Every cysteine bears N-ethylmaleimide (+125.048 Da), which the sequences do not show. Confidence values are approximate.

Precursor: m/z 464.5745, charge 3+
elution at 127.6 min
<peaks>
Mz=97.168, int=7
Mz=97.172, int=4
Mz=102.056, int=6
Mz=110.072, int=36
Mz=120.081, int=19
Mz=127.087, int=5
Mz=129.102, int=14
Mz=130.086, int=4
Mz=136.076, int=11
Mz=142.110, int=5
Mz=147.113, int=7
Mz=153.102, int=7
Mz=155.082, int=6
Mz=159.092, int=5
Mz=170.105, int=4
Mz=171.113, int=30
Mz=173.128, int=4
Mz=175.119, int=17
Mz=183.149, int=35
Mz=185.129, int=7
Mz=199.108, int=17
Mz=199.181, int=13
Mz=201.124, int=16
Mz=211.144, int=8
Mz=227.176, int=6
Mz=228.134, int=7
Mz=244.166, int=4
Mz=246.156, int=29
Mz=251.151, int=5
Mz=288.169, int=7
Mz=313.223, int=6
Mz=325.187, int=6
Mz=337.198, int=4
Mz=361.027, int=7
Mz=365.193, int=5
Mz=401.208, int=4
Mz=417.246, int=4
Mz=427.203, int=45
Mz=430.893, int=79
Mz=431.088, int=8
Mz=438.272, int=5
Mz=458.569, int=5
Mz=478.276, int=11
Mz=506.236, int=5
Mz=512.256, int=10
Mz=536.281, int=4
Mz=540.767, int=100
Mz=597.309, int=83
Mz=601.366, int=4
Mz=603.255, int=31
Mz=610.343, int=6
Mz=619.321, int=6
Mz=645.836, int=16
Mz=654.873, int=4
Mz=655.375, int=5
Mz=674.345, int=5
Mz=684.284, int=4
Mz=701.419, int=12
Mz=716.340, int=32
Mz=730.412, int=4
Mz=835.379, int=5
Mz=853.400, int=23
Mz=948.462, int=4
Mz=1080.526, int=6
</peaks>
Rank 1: TPLGGIHLCEAR (high)
PTMs: only the fixed ones; Elemental formula: C60H98N18O18S; Backbone bonds with an ion: 9 of 11; Taxon: Drosophila melanogaster; Neutral mass: 1390.702 Da; Order not shown by the fragments: G5-I6, C9-E10
Interpreted peaks: imm E = 102.056, imm H = 110.072, a2 = 171.113, y1 = 175.119, internal PL-CO = 183.149, b2 = 199.108, internal PL = 211.144, internal LGG = 228.134, y2 = 246.156, internal IH = 251.151, internal PLGG = 325.187, internal GGIH = 365.193, y6^2 = 427.203, y11^3 = 430.893, internal PLGGI = 438.272, prec-H2O^3 = 458.569, y8^2 = 512.256, y9^2 = 540.767, y10^2 = 597.309, y4 = 603.255, y11^2 = 645.836, y5 = 716.340, y6 = 853.400, y9 = 1080.526

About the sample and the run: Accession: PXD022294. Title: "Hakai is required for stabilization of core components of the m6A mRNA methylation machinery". Sample organism: Drosophila melanogaster. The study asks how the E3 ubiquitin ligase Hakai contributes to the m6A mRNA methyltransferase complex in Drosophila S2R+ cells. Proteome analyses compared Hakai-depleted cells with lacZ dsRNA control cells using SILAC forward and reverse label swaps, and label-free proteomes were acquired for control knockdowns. Sample details: strain: S2R+; material: cells; genotype: control knockdown (lacZ dsRNA). Proteins were proteolysed with trypsin. Note that the data were acquired on Q Exactive Plus with HCD fragmentation.